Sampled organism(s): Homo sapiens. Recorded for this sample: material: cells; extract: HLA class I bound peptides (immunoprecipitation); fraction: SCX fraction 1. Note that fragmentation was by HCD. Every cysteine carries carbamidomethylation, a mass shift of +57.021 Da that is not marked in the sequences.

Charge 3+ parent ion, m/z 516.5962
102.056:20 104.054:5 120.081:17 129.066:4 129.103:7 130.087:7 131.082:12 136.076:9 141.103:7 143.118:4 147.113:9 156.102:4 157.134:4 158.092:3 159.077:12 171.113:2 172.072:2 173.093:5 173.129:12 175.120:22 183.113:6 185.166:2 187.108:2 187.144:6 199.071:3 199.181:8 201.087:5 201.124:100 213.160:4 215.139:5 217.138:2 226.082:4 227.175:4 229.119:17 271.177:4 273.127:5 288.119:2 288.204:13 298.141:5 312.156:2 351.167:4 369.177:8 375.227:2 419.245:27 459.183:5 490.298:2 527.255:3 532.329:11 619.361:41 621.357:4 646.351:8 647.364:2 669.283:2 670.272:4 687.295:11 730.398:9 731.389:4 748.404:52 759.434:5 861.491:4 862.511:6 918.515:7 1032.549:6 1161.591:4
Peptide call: DLSAENGLESLMLR
Confidence: 99%
Elemental formula: C64H110N18O24S | Neutral mass: 1546.767 Da | Order taken from the database: D1-L2, S3-A4
Annotated peaks:
201.124: a2
748.404: y6
619.361: y5
419.245: y3
175.120: y1
102.056: imm. E
229.119: b2
288.204: y2
159.077: internal SA
131.082: internal SA-CO
687.295: b7
532.329: y4
730.398: y6-H2O
369.177: b4-H2O
918.515: y8
1032.549: y9
173.093: internal AE-CO
298.141: b3-H2O
104.054: imm. M
201.087: internal AE
861.491: y7
271.177: y2-NH3
143.118: internal GL-CO
670.272: b7-NH3
1161.591: y10
158.092: y1-NH3
172.072: internal NG
171.113: internal GL
669.283: b7-H2O
288.119: internal SAE